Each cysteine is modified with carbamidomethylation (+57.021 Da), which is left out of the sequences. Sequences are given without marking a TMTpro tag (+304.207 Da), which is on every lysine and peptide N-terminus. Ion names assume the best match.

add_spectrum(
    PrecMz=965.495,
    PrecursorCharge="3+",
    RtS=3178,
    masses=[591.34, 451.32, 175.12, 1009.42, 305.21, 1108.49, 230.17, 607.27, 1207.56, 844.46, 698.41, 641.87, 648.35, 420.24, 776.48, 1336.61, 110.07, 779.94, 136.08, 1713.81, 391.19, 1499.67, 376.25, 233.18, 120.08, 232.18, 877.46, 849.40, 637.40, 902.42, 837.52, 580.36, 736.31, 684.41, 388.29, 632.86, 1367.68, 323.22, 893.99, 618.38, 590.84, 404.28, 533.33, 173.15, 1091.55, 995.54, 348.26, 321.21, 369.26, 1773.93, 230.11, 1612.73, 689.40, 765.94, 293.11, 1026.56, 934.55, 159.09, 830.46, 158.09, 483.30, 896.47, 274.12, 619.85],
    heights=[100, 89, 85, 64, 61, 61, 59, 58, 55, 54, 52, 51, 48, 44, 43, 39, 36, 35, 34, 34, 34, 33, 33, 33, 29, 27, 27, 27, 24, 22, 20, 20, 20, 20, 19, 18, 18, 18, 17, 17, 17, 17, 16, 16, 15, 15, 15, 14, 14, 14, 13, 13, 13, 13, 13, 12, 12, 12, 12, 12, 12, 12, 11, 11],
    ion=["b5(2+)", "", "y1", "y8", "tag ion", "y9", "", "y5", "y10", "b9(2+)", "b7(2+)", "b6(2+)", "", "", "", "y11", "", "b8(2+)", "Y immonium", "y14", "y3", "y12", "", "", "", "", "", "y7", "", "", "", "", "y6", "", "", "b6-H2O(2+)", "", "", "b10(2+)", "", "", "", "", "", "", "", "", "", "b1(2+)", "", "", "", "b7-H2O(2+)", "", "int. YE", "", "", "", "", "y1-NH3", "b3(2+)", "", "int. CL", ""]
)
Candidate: KNNTDTLYEVVCLESESER, probability 99%
Modified residues: only the fixed ones; Elemental formula: C110[13C]14H202N28[15N]4O44S; Theoretical neutral mass: 2893.4624 Da; Intensity explained: 53%; Backbone bonds with an ion: 14 of 18; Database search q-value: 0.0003; From protein: Rab GTPase-activating protein 1 (RABGAP1, Q9Y3P9); Residues: 465-483; Taxon: Homo sapiens; Precursor neutral mass: 2893.463 Da; Stretches of unproven order: T4-D5, S15-E16, S17-E18

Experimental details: Species: Homo sapiens. Experimental condition: strain: HEK293; material: cells; fraction: 8. Enzyme used for proteolysis: trypsin. Tandem mass spectra were obtained on Q Exactive by means of HCD fragmentation.